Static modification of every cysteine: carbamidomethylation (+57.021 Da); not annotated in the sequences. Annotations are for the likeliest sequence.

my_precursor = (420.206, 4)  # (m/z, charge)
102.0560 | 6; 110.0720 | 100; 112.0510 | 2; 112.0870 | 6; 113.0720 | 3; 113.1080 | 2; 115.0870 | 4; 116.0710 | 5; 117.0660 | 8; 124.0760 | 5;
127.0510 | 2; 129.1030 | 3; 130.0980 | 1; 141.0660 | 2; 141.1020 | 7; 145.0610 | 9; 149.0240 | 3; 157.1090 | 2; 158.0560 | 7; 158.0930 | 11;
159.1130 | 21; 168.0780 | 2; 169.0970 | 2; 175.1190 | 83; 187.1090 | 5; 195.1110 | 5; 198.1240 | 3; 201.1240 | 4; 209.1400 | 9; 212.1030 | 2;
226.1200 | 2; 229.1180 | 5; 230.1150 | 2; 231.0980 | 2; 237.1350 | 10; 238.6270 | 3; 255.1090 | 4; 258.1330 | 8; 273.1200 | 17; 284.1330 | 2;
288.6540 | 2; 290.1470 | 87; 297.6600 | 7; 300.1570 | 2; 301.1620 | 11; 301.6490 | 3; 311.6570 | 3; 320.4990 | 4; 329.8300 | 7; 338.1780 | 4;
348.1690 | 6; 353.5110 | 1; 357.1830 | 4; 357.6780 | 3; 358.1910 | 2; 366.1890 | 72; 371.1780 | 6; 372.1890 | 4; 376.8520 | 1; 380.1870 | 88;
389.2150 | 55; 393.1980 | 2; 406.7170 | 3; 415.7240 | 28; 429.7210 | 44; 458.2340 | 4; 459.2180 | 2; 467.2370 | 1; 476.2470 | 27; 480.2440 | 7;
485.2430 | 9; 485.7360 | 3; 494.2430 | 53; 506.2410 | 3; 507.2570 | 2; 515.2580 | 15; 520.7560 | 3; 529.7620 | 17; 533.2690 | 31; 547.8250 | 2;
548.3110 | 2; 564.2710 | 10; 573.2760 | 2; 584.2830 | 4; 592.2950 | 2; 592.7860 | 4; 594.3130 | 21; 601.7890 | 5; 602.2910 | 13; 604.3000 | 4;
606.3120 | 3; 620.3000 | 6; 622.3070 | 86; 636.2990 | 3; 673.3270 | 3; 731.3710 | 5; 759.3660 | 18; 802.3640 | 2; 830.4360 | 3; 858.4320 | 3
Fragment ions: E immonium at 102.0560; H immonium at 110.0720; R-NH3 immonium at 112.0870; a2 at 117.0660; b2-H2O at 127.0510; b2 at 145.0610; y1-H2O at 157.1090; y1-NH3 at 158.0930; internal SV-CO at 159.1130; internal SV-H2O at 169.0970; y1 at 175.1190; internal SV at 187.1090; y3^2 at 195.1110; internal VE-CO at 201.1240; internal HV-CO at 209.1400; internal VE at 229.1180; y4-NH3^2 at 230.1150; internal HV at 237.1350; y4^2 at 238.6270; y5-H2O^2 at 258.1330; y2-NH3 at 273.1200; b3-NH3 at 284.1330; y2 at 290.1470; internal VEA at 300.1570; b3 at 301.1620; y6-H2O^2 at 301.6490; b6^2 at 311.6570; b9^3 at 329.8300; b10^3 at 353.5110; b7-H2O^2 at 371.1780; y3-NH3 at 372.1890; b7^2 at 380.1870; y3 at 389.2150; b8^2 at 429.7210; y4-H2O at 458.2340; y4-NH3 at 459.2180; b5-H2O at 467.2370; y4 at 476.2470; b5 at 485.2430; b9^2 at 494.2430; y5-H2O at 515.2580; b10-H2O^2 at 520.7560; b10^2 at 529.7620; y5 at 533.2690; b11-H2O^2 at 564.2710; b11^2 at 573.2760; b12-H2O^2 at 592.7860; a6 at 594.3130; b12^2 at 601.7890; y6-H2O at 602.2910; b6-H2O at 604.3000; y6 at 620.3000; b6 at 622.3070; b13-H2O^2 at 636.2990; y7-H2O at 673.3270; a7 at 731.3710; b7 at 759.3660; y8-H2O at 802.3640; a8 at 830.4360; b8 at 858.4320
Peptide: GSRPSHHVEASGSVDR 0.99
Matched intensity: 81%; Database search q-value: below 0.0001; Protein match: 40S ribosomal protein S19 (NCU07826, Q7SBD8); Protein's organism: Neurospora crassa; Neutral mass: 1676.795 Da; Stretches of unproven order: G1-S2, P4-S5

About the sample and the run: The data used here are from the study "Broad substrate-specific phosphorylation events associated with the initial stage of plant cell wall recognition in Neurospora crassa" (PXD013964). Sample source (organism): Neurospora crassa. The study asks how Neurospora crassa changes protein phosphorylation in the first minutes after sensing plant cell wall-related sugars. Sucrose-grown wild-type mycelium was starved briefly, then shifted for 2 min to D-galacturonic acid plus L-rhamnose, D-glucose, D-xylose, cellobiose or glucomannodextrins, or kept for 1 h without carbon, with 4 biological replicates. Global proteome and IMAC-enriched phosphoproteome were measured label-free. Recorded for this sample: strain: FGSC 2489; genotype: wild type; medium: Vogel's salts, pre-grown on 2% sucrose; treatment: D-xylose; dose: 2 mM; time: 2 minute. The peptides come from proteins digested with trypsin. The experiment used Q Exactive as its mass spectrometer.